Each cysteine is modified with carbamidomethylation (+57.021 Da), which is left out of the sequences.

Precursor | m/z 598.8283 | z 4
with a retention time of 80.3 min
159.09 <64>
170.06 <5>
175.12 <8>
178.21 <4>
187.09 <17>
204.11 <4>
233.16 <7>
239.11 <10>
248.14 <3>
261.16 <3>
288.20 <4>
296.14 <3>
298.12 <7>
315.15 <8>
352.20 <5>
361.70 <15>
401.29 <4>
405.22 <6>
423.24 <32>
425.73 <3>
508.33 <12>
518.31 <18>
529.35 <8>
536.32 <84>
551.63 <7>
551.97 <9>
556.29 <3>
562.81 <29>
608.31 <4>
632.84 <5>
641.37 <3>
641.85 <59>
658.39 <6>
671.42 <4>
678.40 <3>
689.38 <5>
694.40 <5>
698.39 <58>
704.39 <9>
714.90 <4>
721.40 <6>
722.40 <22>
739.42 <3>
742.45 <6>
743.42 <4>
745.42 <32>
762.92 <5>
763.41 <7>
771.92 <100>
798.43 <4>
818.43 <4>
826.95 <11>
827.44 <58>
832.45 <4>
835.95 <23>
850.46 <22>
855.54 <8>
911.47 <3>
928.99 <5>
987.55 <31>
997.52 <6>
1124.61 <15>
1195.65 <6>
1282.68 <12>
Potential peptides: {"HTIALWQFLSAHK(+114.04)SEQLLR": "very strong, 99%"}
Molecular formula: C109H170N32O29
Matched intensity: 88%
Cleavages seen: 17 of 18
Protein: E3 ubiquitin-protein ligase RNF213 (RNF213, Q63HN8)
Location: 5074-5092
Taxon: Homo sapiens
Observed mass: 2391.284 Da
Order not shown by the fragments: H1-T2
Ion assignments: Imm-W at 159.09, y1+ at 175.12, int. FL-CO at 233.16, b2+ at 239.11, int. FL at 261.16, y2+ at 288.20, int. SAH at 296.14, int. WQ at 315.15, b3+ at 352.20, b6++ at 361.70, y3+ at 401.29, b4-H2O+ at 405.22, b4+ at 423.24, b7++ at 425.73, a5+ at 508.33, b5-H2O+ at 518.31, y4+ at 529.35, b5+ at 536.32, y8++ at 562.81, y10-H2O++ at 632.84, y10++ at 641.85, y5+ at 658.39, y11-H2O++ at 689.38, a6+ at 694.40, y11++ at 698.39, b6-H2O+ at 704.39, b6+ at 722.40, y6+ at 745.42, y12-H2O++ at 762.92, y12-NH3++ at 763.41, y12++ at 771.92, y13-H2O++ at 826.95, y13-NH3++ at 827.44, b7-H2O+ at 832.45, y13++ at 835.95, b7+ at 850.46, y14++ at 928.99, y7+ at 987.55, b8+ at 997.52, y8+ at 1124.61, y9+ at 1195.65, y10+ at 1282.68

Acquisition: Sample: Homo sapiens. Experimental condition: strain: HEK293T; material: cells; genotype: mysterin wild type overexpression; extract: K-ε-GG ubiquitin remnant peptide enrichment. Proteins were proteolysed with trypsin. Acquired on Orbitrap Fusion Lumos with HCD.